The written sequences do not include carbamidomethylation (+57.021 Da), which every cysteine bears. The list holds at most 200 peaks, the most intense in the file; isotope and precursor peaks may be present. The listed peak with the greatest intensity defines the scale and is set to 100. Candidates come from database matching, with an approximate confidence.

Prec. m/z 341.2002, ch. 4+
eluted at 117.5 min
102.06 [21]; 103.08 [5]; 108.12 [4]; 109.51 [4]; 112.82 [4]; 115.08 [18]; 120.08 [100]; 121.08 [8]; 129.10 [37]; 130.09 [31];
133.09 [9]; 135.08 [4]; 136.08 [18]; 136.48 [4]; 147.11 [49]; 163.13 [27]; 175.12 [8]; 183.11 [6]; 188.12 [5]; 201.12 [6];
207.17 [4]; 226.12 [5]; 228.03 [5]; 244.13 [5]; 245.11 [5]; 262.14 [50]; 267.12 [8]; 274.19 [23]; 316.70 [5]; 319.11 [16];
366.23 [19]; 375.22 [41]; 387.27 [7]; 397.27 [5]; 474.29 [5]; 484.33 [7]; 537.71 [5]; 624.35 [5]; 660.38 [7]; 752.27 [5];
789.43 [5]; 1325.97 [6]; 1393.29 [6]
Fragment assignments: y1 +K 147.11, y2 +D 262.14, y3 +L 375.22, y3++ 188.12, y4 +V 474.29, b5 660.38, y1-H2O 129.10, y1-NH3 130.09, y2-H2O 244.13, y2-NH3 245.11, imm(E) 102.06, imm(F) 120.08, imm(F) M+1 121.08
Putative IDs:
- KRDIFVEVLDK, confident, 98%
Modified residues: none
Elemental formula: C62H104N16O18
Mass error: +0.2 ppm
Share of listed intensity explained: 59%
Cleavages seen: 5 of 10
From protein: Threonine--tRNA ligase (thrS, P56071)
Species: Helicobacter pylori

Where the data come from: Experimental condition: organism: Helicobacter pylori. Digest: trypsin.